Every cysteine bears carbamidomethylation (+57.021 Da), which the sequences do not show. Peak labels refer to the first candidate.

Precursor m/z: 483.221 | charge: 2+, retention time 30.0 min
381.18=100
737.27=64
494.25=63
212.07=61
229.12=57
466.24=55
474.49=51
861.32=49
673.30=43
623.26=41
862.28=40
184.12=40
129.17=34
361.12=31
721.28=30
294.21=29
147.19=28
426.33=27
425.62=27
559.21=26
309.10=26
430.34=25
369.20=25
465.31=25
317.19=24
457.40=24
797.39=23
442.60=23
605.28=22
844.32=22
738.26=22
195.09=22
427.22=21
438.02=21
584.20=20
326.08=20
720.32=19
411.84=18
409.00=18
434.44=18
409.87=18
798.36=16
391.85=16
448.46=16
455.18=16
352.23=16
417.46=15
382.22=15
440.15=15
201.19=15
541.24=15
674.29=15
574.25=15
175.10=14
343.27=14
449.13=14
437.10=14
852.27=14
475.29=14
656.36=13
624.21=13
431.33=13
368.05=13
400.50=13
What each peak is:
147.19  y1
294.21  y2
381.18  y3
494.25  y4
623.26  y5
737.27  y6
369.20  y6++
426.33  y7++
229.12  b2
343.27  b3
129.17  y1-H2O
605.28  y5-H2O
720.32  y6-NH3
212.07  b2-NH3
326.08  b3-NH3
455.18  b4-NH3
201.19  a2
474.49  prec-H2O++
382.22  y3 M+1
624.21  y5 M+1
738.26  y6 M+1
Best match: NNNELSM(+15.99)K
Assignment confidence: secure, 99%
PTMs: oxidation on M7 | Monoisotopic mass: 964.4284 Da | Bonds covered: 7 of 7 | Species: Mus musculus | Precursor neutral mass: 964.427 Da

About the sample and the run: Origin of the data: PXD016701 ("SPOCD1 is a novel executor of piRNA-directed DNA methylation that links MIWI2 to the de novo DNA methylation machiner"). The sample analysed here came from Mus musculus. The study asks how the piRNA-guided protein MIWI2 directs de novo DNA methylation of young transposable elements in male foetal germ cells. Anti-HA affinity purifications from foetal testes of mice carrying HA-tagged SPOCD1 were compared with the same purification from wild-type testes to find SPOCD1-associated proteins, with lysates treated with benzonase. Sample details: material: foetal testis; time: embryonic day 16.5; genotype: wild type; treatment: benzonase; extract: anti-HA immunoprecipitation. Digestion was done with trypsin. The instrument was Orbitrap Fusion Lumos, and the fragmentation method was HCD. MS2 resolution: low (0.5 m/z tolerance).